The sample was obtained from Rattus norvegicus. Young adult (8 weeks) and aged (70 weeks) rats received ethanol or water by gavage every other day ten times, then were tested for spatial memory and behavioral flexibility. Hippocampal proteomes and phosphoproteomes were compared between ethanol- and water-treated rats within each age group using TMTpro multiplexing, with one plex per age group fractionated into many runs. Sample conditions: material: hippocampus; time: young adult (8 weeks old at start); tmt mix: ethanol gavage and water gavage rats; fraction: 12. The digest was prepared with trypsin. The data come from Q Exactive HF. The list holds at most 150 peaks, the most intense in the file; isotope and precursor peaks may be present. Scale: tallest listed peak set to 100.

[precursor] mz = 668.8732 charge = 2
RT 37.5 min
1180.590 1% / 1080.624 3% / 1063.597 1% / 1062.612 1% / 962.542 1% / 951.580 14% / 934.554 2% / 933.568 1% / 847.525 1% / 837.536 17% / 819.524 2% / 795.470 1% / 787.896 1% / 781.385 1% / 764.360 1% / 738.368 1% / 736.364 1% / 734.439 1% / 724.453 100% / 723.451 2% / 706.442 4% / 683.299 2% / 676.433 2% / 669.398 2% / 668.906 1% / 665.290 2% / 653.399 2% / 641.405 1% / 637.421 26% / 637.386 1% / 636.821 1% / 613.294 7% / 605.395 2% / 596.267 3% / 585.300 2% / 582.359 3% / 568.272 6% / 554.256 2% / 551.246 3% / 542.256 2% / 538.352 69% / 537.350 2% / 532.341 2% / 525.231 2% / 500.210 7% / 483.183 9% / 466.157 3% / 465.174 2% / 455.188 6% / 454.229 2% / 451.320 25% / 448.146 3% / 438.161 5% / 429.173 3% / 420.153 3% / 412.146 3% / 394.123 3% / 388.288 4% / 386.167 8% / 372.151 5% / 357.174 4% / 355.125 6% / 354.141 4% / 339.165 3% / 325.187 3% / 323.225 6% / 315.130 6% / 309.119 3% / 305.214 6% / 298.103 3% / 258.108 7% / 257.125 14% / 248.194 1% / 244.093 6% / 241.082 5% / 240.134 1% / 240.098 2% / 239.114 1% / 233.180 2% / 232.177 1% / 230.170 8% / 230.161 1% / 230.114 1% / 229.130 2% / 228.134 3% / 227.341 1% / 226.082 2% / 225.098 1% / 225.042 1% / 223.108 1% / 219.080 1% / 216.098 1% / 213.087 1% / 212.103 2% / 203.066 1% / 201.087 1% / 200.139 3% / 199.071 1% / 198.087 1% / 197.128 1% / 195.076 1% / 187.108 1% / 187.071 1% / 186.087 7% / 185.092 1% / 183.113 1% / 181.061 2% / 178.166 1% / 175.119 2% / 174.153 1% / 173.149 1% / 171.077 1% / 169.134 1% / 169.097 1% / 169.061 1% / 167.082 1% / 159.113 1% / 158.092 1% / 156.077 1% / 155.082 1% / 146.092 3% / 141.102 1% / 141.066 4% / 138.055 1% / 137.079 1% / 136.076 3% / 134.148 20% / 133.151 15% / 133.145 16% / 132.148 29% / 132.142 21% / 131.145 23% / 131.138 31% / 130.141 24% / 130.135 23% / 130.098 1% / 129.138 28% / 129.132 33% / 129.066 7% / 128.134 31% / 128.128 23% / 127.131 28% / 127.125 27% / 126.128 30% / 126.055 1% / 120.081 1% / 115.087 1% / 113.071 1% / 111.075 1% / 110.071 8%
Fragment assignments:
451.320 y1 +K[TMTpro]
538.352 y2 +S
637.421 y3 +V
724.453 y4 +S
837.536 y5 +I
951.580 y6 +N
1080.624 y7 +E
257.125 b3 +AGQ
386.167 b4 +E
500.210 b5 +N
613.294 b6 +I
706.442 y4-H2O
819.524 y5-H2O
933.568 y6-H2O
934.554 y6-NH3
1062.612 y7-H2O
1063.597 y7-NH3
239.114 b3-H2O
240.098 b3-NH3
483.183 b5-NH3
596.267 b6-NH3
683.299 b7-NH3
781.385 b8-H2O
229.130 a3
585.300 a6
158.092 int. GQ-CO
159.113 int. SV-CO
169.097 int. SV-H2O
186.087 int. GQ
187.108 int. SV
200.139 int. NI-CO
216.098 int. EN-CO
226.082 int. EN-H2O
228.134 int. NI
230.114 int. QE-CO
244.093 int. EN
258.108 int. QE
315.130 int. GQE
339.165 int. ENI-H2O
354.141 int. QEN-H2O
357.174 int. ENI
372.151 int. QEN
429.173 int. GQEN
305.214 whole tag
126.128 reporter ion
127.125 reporter ion
127.131 reporter ion
128.128 reporter ion
128.134 reporter ion
129.132 reporter ion
129.138 reporter ion
130.135 reporter ion
130.141 reporter ion
131.138 reporter ion
131.145 reporter ion
132.142 reporter ion
132.148 reporter ion
133.145 reporter ion
133.151 reporter ion
134.148 reporter ion
Assignment: AGQENISVSK[TMTpro] [firm]
PTMs: a TMTpro tag on K10
Elemental formula: C50[13C]7H98N14[15N]2O20
Precursor mass error: -0.0 ppm
Share of listed intensity explained: 82%
Organism: Rattus norvegicus